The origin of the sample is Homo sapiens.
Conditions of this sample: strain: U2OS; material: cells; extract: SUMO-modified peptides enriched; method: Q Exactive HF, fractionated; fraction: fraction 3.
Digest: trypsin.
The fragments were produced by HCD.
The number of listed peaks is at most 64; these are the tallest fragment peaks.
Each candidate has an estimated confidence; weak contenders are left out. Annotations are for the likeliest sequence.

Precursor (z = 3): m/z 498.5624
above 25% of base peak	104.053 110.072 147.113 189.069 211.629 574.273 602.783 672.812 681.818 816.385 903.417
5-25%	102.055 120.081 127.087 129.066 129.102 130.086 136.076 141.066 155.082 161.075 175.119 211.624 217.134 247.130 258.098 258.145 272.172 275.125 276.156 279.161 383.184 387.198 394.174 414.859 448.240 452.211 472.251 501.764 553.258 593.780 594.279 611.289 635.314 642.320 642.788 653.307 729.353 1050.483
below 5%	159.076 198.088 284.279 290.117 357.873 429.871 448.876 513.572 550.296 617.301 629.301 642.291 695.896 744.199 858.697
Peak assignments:
ion	m/z
y1	147.113
y2	276.156
y4	448.240
y6	642.320
y7	729.353
y8	816.385
y9	903.417
y9^2+	452.211
y10	1050.483
y11^2+	574.273
y12^2+	602.783
y13^2+	653.307
y14^2+	681.818
b2	189.069
b3	290.117
y1-18	129.102
y1-17	130.086
y2-18	258.145
y12-18^2+	593.780
y14-18^2+	672.812
a2	161.075
internal GP-28	127.087
internal GT-18	141.066
internal GP	155.082
internal GT	159.076
imm E	102.055
imm M	104.053
imm H	110.072
imm F	120.081
y12-18^2+ isotope	594.279
Sequence: MGTGPFSSSGHTAEK
How sure: high, 99%
Molecular formula: C62H96N18O23S
Theoretical neutral mass: 1492.6616 Da
Precursor mass error: +2.5 ppm
Matched intensity: 65%
Protein match: Histone-lysine N-methyltransferase 2D (KMT2D, O14686)
Precursor neutral mass: 1492.665 Da